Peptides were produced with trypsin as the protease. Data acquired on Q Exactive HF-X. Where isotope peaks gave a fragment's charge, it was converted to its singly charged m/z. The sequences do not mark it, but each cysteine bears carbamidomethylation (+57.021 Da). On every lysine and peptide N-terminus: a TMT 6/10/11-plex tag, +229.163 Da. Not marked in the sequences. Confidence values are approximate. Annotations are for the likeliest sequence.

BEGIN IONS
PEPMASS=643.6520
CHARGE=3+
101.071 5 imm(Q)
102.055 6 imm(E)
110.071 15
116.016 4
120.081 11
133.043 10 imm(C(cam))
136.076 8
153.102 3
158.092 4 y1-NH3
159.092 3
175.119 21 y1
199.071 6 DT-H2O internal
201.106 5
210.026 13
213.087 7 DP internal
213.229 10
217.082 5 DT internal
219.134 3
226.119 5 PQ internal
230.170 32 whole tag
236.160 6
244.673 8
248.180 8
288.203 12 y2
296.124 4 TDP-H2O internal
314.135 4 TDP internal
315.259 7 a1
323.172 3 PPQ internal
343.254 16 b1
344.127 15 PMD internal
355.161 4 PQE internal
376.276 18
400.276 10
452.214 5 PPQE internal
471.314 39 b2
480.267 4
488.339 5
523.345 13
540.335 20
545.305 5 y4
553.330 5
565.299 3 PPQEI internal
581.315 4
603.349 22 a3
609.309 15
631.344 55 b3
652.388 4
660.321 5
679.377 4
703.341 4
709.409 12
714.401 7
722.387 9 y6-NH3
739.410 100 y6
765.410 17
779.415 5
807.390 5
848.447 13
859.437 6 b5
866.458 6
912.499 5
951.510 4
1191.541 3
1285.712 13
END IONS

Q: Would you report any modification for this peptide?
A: None to report.

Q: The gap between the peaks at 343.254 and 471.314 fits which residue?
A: The two peaks differ by 128.060; this matches glutamine (Q), residue mass 128.059.

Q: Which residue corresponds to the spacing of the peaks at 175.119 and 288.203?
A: The spacing of 113.084 matches leucine or isoleucine (L/I), whose residue mass is 113.084.

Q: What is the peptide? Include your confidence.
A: LQCPMDTDPPQEIR
Est. probability: 99%

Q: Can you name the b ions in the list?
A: b1, b2, b3 and b5.

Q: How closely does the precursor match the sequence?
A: Against the calculated m/z of 643.6518, the error is +0.4 ppm.